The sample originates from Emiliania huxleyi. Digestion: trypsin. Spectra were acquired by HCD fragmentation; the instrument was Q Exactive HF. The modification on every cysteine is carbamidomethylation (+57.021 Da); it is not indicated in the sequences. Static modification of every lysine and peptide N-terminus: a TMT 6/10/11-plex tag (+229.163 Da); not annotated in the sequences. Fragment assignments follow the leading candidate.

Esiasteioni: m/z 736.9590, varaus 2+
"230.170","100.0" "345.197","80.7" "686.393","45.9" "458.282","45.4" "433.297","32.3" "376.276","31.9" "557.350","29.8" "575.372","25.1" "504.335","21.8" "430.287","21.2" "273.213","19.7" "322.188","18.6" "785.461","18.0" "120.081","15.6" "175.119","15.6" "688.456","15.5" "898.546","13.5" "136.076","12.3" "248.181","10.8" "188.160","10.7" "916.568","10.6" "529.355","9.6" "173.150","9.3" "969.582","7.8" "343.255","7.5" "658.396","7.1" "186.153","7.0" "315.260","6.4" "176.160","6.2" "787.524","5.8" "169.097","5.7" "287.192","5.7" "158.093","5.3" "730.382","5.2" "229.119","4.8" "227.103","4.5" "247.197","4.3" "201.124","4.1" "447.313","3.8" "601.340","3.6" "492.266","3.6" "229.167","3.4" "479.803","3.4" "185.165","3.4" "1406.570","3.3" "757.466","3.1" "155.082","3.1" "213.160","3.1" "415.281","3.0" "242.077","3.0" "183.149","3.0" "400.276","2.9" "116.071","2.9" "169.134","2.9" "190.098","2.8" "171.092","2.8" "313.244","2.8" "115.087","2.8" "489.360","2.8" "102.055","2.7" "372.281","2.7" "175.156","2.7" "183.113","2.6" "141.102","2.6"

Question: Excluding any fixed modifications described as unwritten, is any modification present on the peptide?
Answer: None to report.

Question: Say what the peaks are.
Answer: 376.276 [y1+] | 433.297 [y2+] | 504.335 [y3+] | 575.372 [y4+] | 688.456 [y5+] | 787.524 [y6+] | 916.568 [y7+] | 345.197 [b1+] | 458.282 [b2+] | 557.350 [b3+] | 686.393 [b4+] | 785.461 [b5+] | 898.546 [b6+] | 969.582 [b7+] | 430.287 [a2+] | 529.355 [a3+] | 658.396 [a4+] | 757.466 [a5+] | 185.165 [LV-CO internal] | 201.124 [VE-CO internal] | 213.160 [LV internal] | 229.119 [VE internal] | 102.055 [imm(E)] | 230.170 [tag ion]

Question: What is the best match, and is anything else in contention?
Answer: DLVEVLAAGK - confident, 99%

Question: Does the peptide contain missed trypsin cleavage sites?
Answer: Missed cleavages: none.

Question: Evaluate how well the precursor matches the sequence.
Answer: Theoretical m/z 736.9581; mass error +1.3 ppm.